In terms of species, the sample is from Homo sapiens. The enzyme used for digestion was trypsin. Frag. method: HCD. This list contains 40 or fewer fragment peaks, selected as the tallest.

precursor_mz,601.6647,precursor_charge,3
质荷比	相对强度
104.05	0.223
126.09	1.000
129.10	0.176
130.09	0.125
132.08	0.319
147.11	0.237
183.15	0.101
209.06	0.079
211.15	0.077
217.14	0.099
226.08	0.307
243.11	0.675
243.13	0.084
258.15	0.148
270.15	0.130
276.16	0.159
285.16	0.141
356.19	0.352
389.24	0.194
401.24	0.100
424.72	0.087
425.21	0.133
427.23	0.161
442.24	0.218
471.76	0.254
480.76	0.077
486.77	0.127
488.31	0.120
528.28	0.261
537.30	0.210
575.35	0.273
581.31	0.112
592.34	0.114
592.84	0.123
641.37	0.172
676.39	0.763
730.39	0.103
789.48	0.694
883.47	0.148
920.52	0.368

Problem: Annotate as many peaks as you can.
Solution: 126.09 = imm(K(ac)-NH3), 676.39 = y(6), 789.48 = y(7), 243.11 = b(2), 920.52 = y(8), 356.19 = b(3), 226.08 = b(2)-NH3, 575.35 = y(5), 528.28 = b(5), 147.11 = y(1), 104.05 = imm(M), 442.24 = b(8)++, 537.30 = y(9)-NH3++, 389.24 = y(3), 129.10 = y(1)-H2O, 427.23 = b(4), 276.16 = y(2), 258.15 = y(2)-H2O, 883.47 = b(8), 285.16 = int(NK(+42.01)), 130.09 = y(1)-NH3, 488.31 = y(4), 581.31 = b(6)-H2O, 401.24 = int(ITSV), 243.13 = int(LE)

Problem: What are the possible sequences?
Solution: NQLATANK(+42.01)MITSVLEK (confidence 0.99)

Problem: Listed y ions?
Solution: y1, y2, y3, y4, y5, y6, y7 and y8.

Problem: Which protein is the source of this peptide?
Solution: Peroxisomal bifunctional enzyme (EHHADH, Q08426), residues 331 to 346.

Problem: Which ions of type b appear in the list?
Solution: b2, b3, b4, b5 and b8.

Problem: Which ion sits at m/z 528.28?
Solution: m/z 528.28 represents b(5), namely the first 5 residues (NQLAT), charge 1+.